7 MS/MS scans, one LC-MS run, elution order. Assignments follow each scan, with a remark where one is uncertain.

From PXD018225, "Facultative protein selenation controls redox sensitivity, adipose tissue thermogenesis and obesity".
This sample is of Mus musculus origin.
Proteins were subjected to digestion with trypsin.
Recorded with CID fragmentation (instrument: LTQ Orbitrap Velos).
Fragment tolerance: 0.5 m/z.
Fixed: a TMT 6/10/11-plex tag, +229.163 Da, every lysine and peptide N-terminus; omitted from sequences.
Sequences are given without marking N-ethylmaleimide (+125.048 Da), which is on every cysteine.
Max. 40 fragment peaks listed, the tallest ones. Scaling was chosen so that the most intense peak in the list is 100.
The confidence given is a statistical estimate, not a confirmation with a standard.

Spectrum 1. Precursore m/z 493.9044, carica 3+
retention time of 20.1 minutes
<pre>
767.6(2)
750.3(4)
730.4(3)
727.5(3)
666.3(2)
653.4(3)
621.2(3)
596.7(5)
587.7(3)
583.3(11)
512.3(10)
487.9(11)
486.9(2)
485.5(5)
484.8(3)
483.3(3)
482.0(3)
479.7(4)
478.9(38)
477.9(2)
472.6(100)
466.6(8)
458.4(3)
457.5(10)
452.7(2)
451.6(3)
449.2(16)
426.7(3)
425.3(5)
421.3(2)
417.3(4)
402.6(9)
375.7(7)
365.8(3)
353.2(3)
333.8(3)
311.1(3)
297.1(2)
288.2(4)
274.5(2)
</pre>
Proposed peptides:
1) CYEM[Oxidation]ASHLR	firm, 99%
Peak identities: y2 288.2, y3 425.3, y4 512.3, y5 583.3, y6 730.4, y6(2+) 365.8, b2 621.2, b3 750.3, b4(2+) 449.2, b5(2+) 484.8, b7(2+) 596.7, b8(2+) 653.4, p-H2O(3+) 487.9

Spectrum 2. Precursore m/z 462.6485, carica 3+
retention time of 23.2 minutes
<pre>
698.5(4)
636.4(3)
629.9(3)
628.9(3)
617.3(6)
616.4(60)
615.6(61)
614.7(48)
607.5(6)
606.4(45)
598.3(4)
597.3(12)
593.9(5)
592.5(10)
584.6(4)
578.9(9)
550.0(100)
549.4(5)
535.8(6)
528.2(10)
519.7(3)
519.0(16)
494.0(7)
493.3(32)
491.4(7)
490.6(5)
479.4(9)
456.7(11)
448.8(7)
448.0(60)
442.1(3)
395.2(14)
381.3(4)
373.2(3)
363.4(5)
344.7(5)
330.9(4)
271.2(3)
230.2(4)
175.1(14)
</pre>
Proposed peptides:
1) TKTPVLIR	firm, 99%
Peak identities: y1 175.1, y5 597.3, y6 698.5, y7(2+) 528.2, b3(2+) 395.2, b5(2+) 493.3, b6(2+) 550.0, b7(2+) 606.4, y2-NH3 271.2, p-H2O(3+) 456.7, y5 M+1 598.3

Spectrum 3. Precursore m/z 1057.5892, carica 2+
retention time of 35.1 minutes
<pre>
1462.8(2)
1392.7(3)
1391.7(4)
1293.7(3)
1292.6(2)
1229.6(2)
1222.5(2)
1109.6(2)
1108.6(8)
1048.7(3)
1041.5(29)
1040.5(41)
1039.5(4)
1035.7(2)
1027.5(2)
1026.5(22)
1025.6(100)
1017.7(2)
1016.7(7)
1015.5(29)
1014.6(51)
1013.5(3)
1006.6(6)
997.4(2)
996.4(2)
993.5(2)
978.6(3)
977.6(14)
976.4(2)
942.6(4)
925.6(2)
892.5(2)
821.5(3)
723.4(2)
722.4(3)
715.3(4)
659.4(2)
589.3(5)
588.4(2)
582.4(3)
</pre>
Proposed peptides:
1) GLGHQVATDALVAM[Oxidation]EK	good, 90%
Peak identities: y4 723.4, y7 1006.6, y10 1293.7, b5 722.4, b6 821.5, b7 892.5, b8 993.5, b9 1108.6, b11 1292.6, b12 1391.7, b13 1462.8, b8-NH3 976.4, p-H2O(2+) 1048.7, b9 M+1 1109.6

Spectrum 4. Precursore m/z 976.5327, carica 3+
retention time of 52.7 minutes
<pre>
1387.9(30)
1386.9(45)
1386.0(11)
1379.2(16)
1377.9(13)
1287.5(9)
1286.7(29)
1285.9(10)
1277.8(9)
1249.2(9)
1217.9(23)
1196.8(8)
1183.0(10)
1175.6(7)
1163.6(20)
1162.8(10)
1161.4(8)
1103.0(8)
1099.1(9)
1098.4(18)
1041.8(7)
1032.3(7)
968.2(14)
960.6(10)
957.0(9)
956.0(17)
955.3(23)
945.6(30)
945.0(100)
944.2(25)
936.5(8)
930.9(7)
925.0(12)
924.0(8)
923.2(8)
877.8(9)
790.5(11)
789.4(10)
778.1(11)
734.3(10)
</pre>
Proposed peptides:
1) QHLEETTQKAESQLLECK	good, 90%
Peak identities: y11(2+) 930.9, y17(2+) 1285.9, b8 1196.8, b11(2+) 877.8, b14(2+) 1041.8, b15(2+) 1098.4, b16(2+) 1162.8, y8-NH3 1286.7

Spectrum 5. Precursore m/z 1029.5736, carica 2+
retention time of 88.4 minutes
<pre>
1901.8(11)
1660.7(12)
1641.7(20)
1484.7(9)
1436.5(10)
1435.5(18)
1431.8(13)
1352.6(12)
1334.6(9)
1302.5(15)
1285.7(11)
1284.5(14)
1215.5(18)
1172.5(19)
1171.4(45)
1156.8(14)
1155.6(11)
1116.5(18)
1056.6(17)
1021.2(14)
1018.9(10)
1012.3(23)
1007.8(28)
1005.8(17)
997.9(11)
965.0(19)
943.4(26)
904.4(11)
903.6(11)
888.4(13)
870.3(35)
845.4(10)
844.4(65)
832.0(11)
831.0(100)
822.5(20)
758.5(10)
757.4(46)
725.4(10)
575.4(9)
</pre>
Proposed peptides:
1) STPLSCLVEQAAQK	good, 90%
Peak identities: y3 575.4, y6 903.6, b6 943.4, b7 1056.6, b8 1155.6, b9 1284.5, y5-NH3 757.4, y5-NH3 M+1 758.5, b9 M+1 1285.7

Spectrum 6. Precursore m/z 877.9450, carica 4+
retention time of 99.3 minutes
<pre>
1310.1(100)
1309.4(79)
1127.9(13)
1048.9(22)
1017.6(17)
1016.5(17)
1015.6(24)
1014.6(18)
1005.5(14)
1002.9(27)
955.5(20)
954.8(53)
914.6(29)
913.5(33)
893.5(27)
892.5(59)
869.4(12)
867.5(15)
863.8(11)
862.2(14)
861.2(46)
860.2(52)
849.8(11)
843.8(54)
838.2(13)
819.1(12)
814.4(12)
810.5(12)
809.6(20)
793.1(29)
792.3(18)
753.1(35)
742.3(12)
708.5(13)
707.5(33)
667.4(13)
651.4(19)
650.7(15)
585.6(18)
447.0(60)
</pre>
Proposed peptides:
1) SNSEPFFMMISTPAPHSPWTAAPQYQK	tentative, 60%
Peak identities: y3 667.4, y5 892.5, y5(2+) 447.0, y15(2+) 954.8, y17(2+) 1048.9, y21(2+) 1310.1, b10(2+) 707.5, b13(2+) 849.8, b16(2+) 1002.9, b22(2+) 1309.4, y7-NH3 1017.6, y5 M+1 893.5

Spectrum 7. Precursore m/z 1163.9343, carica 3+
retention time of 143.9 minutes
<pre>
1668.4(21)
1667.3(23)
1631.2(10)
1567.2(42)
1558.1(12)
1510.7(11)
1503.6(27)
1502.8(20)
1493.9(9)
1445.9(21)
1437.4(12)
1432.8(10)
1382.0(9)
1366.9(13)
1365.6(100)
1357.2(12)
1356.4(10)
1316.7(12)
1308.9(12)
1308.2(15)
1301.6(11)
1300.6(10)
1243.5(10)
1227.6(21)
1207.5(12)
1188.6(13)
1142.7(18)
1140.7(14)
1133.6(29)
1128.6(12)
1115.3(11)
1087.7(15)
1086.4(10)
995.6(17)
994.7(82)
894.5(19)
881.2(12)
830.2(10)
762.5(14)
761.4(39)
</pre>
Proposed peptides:
1) QIEQMQSLISDAEERGEQALQDAWQK	firm, 99%
Peak identities: y4 761.4, y8 1188.6, y9 1316.7, y12(2+) 830.2, y13(2+) 894.5, y22(2+) 1382.0, y23(2+) 1445.9, y24(2+) 1510.7, y25(2+) 1567.2, b9 1300.6, b17(2+) 1087.7, b22(2+) 1365.6, b24(2+) 1493.9, b18-H2O(2+) 1142.7, b22-H2O(2+) 1356.4, y15(2+) or b15(2+) 994.7, y11 or b11 1502.8, b25(2+) or y25-H2O(2+) 1558.1, y4 M+1 762.5